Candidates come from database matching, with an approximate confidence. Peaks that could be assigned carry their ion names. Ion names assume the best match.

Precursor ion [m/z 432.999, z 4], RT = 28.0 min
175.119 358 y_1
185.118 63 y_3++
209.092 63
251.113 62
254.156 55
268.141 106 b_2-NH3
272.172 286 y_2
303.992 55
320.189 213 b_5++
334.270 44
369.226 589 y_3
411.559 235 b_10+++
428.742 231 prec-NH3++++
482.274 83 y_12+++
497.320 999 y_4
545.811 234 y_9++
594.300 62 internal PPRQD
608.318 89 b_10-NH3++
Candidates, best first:
- QRPTRPPRQDKPPR [90%]
Molecular formula: C73H125N29O20; Cleavages seen: 6 of 13; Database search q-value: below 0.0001; Protein's organism: Homo sapiens; Residues whose order the peaks leave open: Q1-R2, P3-R5, P6-D10

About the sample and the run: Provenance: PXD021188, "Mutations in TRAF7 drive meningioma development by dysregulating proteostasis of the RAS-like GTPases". Source organism: Homo sapiens. Sample details: material: primary meningeal cells; extract: tryptic digest, total proteome. The sample was digested using trypsin. Recorded on Q Exactive HF.